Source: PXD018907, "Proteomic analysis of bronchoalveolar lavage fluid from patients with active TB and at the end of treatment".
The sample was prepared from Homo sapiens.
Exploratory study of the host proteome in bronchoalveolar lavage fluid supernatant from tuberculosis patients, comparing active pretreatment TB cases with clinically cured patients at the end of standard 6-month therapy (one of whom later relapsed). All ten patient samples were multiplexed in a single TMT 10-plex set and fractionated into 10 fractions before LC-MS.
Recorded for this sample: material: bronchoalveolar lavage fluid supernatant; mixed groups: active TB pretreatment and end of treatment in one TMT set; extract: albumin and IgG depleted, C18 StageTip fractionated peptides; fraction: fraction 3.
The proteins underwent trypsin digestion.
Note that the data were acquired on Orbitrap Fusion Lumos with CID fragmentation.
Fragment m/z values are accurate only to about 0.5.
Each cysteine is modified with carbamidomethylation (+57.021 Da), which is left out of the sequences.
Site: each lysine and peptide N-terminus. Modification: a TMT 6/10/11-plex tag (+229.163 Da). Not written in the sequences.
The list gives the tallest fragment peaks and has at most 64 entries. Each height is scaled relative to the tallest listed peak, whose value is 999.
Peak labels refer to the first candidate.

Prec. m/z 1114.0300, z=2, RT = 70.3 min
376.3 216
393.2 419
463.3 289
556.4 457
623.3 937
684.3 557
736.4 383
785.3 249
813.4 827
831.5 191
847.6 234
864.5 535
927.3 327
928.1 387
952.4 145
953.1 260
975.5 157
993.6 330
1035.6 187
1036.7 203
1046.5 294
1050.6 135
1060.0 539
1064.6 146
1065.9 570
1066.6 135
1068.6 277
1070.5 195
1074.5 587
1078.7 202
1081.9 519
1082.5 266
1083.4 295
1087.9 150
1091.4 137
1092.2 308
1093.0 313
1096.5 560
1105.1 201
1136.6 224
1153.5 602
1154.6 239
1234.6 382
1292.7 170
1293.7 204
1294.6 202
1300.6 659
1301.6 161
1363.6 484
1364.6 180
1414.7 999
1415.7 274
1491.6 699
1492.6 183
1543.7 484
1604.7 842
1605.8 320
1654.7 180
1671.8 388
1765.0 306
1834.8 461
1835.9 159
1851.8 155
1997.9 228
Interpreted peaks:
376.3 → y1
393.2 → b1
463.3 → y2
556.4 → b2
623.3 → y3
684.3 → b3
736.4 → y4
785.3 → a4
813.4 → b4
864.5 → y5
975.5 → y6-H2O
993.6 → y6
1046.5 → a6
1074.5 → b6
1105.1 → precursor-H2O++
1136.6 → y7-NH3
1153.5 → y7
1154.6 → y7 isotope
1234.6 → b7
1300.6 → y8
1301.6 → y8 isotope
1363.6 → b8
1364.6 → b8 isotope
1414.7 → y9
1415.7 → y9 isotope
1491.6 → b9
1492.6 → b9 isotope
1543.7 → y10
1604.7 → b10
1605.8 → b10 isotope
1654.7 → y11-NH3
1671.8 → y11
1834.8 → y12
1835.9 → y12 isotope
1851.8 → b12
Best match: YYQENFCEQICSK
Estimated confidence: 0.99
Lower-ranked matches: -
Calculated monoisotopic mass: 2226.0491 Da | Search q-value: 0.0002 | Protein match: Complement component C6 (C6, P13671) | Protein's organism: Homo sapiens | Measured neutral mass: 2226.045 Da